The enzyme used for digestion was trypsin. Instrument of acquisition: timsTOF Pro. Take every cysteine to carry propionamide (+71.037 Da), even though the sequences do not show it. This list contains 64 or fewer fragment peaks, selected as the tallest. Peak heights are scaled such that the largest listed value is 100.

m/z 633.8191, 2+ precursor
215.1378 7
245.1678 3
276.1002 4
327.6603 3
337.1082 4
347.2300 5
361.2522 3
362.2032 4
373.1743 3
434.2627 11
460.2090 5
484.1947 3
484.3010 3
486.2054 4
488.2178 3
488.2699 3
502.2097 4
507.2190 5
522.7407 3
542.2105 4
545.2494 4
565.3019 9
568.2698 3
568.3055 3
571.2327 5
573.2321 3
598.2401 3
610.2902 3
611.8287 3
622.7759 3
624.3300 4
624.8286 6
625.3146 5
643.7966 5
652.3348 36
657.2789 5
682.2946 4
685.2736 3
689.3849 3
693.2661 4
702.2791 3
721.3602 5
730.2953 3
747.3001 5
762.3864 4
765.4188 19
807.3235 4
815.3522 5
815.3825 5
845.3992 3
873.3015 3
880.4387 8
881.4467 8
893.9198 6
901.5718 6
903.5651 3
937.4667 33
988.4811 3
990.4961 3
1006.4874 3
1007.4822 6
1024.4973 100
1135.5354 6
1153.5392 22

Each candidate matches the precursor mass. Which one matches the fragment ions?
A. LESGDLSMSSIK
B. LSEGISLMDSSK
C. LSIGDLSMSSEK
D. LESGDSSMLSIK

Option A. Totals of matched b and y ions: 10 for A, 3 for B, 1 for C and 8 for D.

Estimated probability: 99%
Peak labels: 215.1378 a2; 347.2300 y3; 373.1743 internal SGDL; 434.2627 y4; 502.2097 b5; 565.3019 y5; 568.2698 y11-H2O^2; 652.3348 y6; 765.4188 y7; 815.3522 b8-H2O; 880.4387 y8; 881.4467 y8 13C; 937.4667 y9; 1006.4874 y10-H2O; 1007.4822 y10-NH3; 1024.4973 y10; 1135.5354 y11-H2O; 1153.5392 y11